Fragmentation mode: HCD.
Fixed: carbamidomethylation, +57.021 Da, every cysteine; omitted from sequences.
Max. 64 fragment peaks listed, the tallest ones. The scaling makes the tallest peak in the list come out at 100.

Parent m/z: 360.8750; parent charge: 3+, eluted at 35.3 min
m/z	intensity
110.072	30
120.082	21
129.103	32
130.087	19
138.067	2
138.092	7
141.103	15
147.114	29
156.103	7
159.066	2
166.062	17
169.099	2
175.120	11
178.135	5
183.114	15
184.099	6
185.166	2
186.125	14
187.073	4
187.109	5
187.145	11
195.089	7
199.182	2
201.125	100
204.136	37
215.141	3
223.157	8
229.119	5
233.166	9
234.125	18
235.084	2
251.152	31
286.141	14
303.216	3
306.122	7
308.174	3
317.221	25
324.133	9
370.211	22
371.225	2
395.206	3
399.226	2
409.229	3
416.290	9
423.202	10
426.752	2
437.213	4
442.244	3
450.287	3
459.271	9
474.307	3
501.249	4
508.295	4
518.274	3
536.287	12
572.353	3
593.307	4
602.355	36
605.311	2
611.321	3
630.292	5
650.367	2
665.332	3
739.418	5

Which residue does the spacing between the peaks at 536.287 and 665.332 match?
Subtraction gives 129.045, which matches the residue mass of glutamate (E) (129.043).

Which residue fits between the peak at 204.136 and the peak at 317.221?
With a residue mass of 113.084, leucine or isoleucine (L/I) matches the gap of 113.085.

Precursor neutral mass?
The expression (m/z − 1.00728) × 3 evaluates to 1079.603 Da.

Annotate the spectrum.
y1 (147.114), y2 (204.136), y3 (317.221), y4 (416.290), y6 (602.355), y7 (739.418), y7++ (370.211), y8++ (426.752), b2 (229.119), b5 (536.287), b6 (665.332), y1-H2O (129.103), y1-NH3 (130.087), y2-H2O (186.125), y2-NH3 (187.109), b5-H2O (518.274), a2 (201.125), a5 (508.295), int. GE (187.073), int. HG (195.089), int. IH-CO (223.157), int. IH (251.152), int. GEV (286.141), int. HGE-H2O (306.122), int. IHG (308.174), int. HGE (324.133), int. GEVL (399.226), int. HGEV (423.202), imm(H) (110.072)

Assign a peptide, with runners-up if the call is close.
DLIHGEVLGK (0.99)

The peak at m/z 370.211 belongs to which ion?
The identity of the m/z 370.211 peak is y7++: the last 7 residues (HGEVLGK), charge 2+.